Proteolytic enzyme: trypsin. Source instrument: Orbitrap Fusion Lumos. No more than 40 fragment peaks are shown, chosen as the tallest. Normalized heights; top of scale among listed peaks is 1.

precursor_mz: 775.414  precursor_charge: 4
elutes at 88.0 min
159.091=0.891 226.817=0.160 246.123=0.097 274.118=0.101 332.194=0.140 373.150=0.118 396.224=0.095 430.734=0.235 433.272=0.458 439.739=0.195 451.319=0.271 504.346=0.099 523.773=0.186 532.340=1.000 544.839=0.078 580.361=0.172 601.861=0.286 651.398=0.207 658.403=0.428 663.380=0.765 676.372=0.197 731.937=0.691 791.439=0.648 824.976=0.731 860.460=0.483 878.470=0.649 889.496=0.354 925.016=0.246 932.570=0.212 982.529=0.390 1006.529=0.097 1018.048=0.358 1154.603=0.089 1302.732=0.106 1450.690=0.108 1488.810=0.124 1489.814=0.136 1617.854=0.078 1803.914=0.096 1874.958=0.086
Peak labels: 451.319 = y1, 580.361 = y2, 651.398 = y3, 932.570 = y6, 544.839 = y7++, 601.861 = y8++, 658.403 = y9++, 731.937 = y10++, 824.976 = y11++, 889.496 = y12++, 925.016 = y13++, 982.529 = y14++, 1018.048 = y15++, 1154.603 = y17++, 433.272 = b1, 532.340 = b2, 663.380 = b3, 791.439 = b4, 878.470 = b5, 1450.690 = b10, 860.460 = b5-H2O, 504.346 = a2, 246.123 = internal SW-CO, 274.118 = internal SW, 373.150 = internal WAD, 159.091 = imm W
ID: (tmtpro)-QVMQSWADAEWFLNRPALAEK(tmtpro) - secure, 99%
Mods: a TMTpro tag on the N-terminus and a TMTpro tag on K21
Molecular formula: C129[13C]14H218N32[15N]4O38S
Explained intensity: 84%
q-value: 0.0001
Observed mass: 3097.627 Da